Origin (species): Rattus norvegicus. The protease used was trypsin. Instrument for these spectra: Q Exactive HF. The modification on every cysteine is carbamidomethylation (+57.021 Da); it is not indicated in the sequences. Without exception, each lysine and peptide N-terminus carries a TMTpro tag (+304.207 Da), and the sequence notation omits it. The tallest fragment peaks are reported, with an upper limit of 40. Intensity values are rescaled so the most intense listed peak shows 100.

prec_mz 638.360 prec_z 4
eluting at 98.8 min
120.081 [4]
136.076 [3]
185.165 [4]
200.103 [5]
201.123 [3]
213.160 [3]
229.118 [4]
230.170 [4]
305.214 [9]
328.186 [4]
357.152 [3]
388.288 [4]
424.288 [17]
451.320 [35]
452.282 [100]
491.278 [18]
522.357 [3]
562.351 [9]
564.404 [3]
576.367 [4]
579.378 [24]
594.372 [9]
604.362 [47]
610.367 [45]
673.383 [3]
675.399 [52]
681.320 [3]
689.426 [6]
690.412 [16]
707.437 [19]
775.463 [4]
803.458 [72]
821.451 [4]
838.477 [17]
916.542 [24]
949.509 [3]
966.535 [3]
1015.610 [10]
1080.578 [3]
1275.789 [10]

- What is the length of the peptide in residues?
  17 residues.

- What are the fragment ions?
  451.320: y1 | 579.378: y2 | 707.437: y3 | 838.477: y4 | 966.535: y5 | 1080.578: y6 | 491.278: b2 | 604.362: b3 | 675.399: b4 | 803.458: b5 | 916.542: b6 | 1015.610: b7 | 562.351: y2-17 | 689.426: y3-18 | 690.412: y3-17 | 821.451: y4-17 | 949.509: y5-17 | 576.367: a3 | 775.463: a5 | 185.165: internal-LV-28 | 200.103: internal-AQ | 201.123: internal-ID-28 | 213.160: internal-LV | 229.118: internal-ID | 328.186: internal-VID | 357.152: internal-NNQ | 305.214: cleaved tag

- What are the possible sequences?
  GELAQLVIDLNNQMQQK
Confidence: 99%
Close rivals: none in contention